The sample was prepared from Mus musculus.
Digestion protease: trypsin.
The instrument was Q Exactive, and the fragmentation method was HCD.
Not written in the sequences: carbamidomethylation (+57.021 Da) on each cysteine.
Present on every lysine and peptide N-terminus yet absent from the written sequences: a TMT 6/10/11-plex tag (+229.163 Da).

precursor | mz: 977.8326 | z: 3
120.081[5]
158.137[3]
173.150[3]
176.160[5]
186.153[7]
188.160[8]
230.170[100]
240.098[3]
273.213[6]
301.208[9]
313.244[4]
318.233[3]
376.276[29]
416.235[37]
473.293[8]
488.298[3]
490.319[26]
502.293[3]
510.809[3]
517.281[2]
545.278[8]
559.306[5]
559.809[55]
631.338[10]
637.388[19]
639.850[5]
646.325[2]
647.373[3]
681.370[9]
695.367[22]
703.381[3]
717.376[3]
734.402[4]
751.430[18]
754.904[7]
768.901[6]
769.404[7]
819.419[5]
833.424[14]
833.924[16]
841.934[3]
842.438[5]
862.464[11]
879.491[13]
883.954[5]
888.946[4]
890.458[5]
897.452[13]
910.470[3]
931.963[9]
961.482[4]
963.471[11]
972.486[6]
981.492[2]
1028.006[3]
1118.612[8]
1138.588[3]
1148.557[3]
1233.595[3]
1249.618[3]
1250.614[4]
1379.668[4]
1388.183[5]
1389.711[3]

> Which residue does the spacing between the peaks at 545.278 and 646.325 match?
Taking the difference yields 101.047, in agreement with threonine (T), residue mass 101.048.

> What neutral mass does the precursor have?
From (m/z − 1.00728) × 3 we get 2930.476 Da.

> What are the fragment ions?
F immonium 120.08
tag ion 230.17
a1 273.21
b1 301.21
y1 376.28
b2 416.24
y2-NH3 473.29
y2 490.32
b5 2+ 502.29
a3 517.28
b3 545.28
b6 2+ 559.81
b7 2+ 631.34
y3 637.39
b4 646.33
b8 2+ 695.37
internal DETK 703.38
y4-NH3 734.40
y4 751.43
b9 2+ 768.90
b9 2+ 13C 769.40
b10 2+ 833.42
b10 2+ 13C 833.92
y5-NH3 862.46
y5 879.49
b11-NH3 2+ 888.95
b11 2+ 897.45
b6 1118.61
y7 1138.59
y8-NH3 1249.62
y8-NH3 13C 1250.61

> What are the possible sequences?
ADETKDE(me)QFEQCVQNFNK
Confidence: 0.90
Other possibilities: none found

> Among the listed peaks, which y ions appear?
y1, y2, y3, y4, y5 and y7.